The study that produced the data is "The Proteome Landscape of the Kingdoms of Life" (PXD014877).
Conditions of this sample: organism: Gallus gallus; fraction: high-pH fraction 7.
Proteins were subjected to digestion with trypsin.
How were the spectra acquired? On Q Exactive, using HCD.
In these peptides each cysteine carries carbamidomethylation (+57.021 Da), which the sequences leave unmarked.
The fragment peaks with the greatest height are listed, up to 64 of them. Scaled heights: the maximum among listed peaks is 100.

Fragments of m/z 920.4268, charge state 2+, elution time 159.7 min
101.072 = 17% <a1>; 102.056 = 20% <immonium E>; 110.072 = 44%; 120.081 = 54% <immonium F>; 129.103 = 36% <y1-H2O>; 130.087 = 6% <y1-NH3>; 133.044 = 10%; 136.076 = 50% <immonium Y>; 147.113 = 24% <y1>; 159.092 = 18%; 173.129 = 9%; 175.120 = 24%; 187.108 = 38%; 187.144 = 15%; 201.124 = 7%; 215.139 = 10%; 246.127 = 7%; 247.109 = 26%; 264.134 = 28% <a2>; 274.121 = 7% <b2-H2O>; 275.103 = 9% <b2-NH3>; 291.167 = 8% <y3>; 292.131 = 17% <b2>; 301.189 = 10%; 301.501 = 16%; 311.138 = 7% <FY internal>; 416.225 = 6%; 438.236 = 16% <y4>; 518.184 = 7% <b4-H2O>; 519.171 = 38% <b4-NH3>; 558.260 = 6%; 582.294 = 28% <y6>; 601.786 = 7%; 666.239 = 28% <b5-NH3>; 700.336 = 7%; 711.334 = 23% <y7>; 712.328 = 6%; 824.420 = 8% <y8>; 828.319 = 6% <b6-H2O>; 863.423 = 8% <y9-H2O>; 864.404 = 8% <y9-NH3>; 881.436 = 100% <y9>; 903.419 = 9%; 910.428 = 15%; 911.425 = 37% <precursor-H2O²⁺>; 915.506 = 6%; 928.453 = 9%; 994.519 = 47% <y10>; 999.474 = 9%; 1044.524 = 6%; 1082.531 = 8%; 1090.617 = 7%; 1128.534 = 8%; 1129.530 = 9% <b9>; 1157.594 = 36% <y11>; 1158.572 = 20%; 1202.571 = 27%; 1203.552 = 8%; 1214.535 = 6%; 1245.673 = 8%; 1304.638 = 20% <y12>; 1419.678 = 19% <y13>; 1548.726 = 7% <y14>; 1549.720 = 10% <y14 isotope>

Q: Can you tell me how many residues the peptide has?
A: Residues: 16.

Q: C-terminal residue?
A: Lysine, symbol K.

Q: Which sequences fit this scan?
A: QYEDFYIGLEGSFGSK, probability 99%